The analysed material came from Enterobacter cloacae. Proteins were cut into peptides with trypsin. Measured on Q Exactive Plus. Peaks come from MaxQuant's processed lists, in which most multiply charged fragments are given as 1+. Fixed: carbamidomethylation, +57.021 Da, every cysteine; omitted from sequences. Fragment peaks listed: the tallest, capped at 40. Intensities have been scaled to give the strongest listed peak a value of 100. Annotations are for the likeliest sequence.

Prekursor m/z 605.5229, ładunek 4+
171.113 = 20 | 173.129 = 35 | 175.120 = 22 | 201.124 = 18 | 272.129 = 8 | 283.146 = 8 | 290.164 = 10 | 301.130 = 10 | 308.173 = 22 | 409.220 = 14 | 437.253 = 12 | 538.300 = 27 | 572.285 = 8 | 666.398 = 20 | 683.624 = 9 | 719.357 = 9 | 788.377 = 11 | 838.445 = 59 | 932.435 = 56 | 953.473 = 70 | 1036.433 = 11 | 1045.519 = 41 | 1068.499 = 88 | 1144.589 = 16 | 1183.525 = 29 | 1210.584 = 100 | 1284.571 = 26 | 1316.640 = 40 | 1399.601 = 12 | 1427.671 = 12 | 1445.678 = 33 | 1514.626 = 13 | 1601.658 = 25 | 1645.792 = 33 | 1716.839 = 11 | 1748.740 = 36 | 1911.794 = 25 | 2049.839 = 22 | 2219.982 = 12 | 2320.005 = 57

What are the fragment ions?
* 175.12 = y1
* 437.25 = y3
* 538.30 = y4
* 666.40 = y5
* 838.45 = y7
* 953.47 = y8
* 1068.50 = y9
* 1183.53 = y10
* 1284.57 = y11
* 1399.60 = y12
* 1514.63 = y13
* 1601.66 = y14
* 1748.74 = y15
* 1911.79 = y16
* 683.62 = y17 3+
* 2320.01 = y20
* 201.12 = b2
* 173.13 = a2
* 171.11 = internal GL
* 301.13 = internal HY
* 308.17 = internal GLH
* 409.22 = internal TGLH

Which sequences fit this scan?
VTGLHYFSDDTDN(+0.98)DGDKTYVR
Match confidence: 99%

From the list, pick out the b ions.
b2.

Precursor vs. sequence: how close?
A theoretical m/z of 605.5226 puts the error at +0.5 ppm.

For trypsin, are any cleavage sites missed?
1, after K17.

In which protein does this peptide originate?
Porin OmpD (EGK68_17495, A0A3R8Z121), residues 38 to 58; it is shared, with other genes numbering 2.